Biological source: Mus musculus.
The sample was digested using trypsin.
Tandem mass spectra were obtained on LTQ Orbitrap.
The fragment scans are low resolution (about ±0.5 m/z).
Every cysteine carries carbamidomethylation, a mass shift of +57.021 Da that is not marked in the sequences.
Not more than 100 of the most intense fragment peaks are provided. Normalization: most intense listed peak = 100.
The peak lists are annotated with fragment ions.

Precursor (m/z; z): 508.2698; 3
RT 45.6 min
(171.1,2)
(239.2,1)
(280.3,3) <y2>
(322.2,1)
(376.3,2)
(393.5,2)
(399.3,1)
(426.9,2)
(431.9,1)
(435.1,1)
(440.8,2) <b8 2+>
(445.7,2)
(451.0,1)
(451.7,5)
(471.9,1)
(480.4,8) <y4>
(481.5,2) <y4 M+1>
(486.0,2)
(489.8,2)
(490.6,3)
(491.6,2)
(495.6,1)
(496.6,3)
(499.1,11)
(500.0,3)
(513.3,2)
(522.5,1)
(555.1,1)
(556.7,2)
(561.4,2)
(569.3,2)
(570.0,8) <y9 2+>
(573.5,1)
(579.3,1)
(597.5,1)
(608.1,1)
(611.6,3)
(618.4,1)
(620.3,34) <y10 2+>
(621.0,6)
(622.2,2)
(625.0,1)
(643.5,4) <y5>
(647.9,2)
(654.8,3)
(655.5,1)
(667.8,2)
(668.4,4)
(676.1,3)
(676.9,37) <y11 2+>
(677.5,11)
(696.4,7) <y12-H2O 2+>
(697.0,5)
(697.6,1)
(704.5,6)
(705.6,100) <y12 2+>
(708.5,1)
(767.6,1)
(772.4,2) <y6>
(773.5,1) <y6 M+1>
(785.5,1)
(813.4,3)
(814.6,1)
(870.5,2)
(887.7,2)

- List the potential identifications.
  IGITNHDEYSLVR[+6.0201]
Assignment confidence: 99%

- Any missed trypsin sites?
  It has none.

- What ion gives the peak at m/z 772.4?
  You are looking at y6 at m/z 772.4, which corresponds to the last 6 residues (EYSLVR), charge 1+.

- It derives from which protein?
  Talin-1 (Tln1, P26039), residues 119 to 131.